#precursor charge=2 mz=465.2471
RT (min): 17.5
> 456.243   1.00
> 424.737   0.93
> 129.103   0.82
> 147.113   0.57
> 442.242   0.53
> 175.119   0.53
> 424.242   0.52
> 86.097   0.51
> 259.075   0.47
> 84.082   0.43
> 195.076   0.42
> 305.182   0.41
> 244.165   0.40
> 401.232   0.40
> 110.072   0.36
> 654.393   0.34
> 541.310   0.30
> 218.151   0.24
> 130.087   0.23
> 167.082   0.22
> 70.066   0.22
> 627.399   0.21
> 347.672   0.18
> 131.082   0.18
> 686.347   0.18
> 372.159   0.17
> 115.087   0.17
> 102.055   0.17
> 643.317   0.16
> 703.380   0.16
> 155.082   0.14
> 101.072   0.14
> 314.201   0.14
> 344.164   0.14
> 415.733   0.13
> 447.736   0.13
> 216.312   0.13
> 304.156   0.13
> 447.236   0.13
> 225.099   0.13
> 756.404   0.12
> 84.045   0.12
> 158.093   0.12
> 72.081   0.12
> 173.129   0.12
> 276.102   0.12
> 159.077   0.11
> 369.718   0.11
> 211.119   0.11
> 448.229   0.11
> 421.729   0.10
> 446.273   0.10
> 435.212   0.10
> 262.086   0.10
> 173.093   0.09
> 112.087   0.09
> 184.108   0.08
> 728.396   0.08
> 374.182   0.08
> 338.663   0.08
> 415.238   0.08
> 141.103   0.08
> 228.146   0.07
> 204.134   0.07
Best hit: QM(ox)IVHSAK
P(correct): 0.99
Modifications: oxidation on M2 | Chemical formula: C39H68N12O12S | Mass error: -0.4 ppm | Bonds covered: 6 of 7 | Protein: Uncharacterized protein (Esi_0062_0090, D8LR53) | Organism: Ectocarpus siliculosus | Precursor neutral mass: 928.480 Da
Fragment annotation:
- imm. V, 72.081
- imm. Q-NH3, 84.045
- imm. K-NH3, 84.082
- imm. L/I, 86.097
- a1+, 101.072
- imm. H, 110.072
- y1-H2O+, 129.103
- y1-NH3+, 130.087
- y1+, 147.113
- y2+, 218.151
- b2-NH3+, 259.075
- b2+, 276.102
- b5-H2O++, 304.156
- y3+, 305.182
- b6-H2O++, 347.672
- b3-NH3+, 372.159
- y4+, 442.242
- p-H2O++, 456.243
- y5+, 541.310
- y6+, 654.393

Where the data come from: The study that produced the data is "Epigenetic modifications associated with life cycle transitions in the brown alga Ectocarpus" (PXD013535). Source species: Ectocarpus siliculosus. Sample details: strain: Ec32; material: histones from isolated nuclei; extract: acid-extracted histones, SDS-PAGE gel band, protease digest. Protein digestion was performed with trypsin. Acquisition details: instrument Q Exactive HF-X, fragmentation HCD.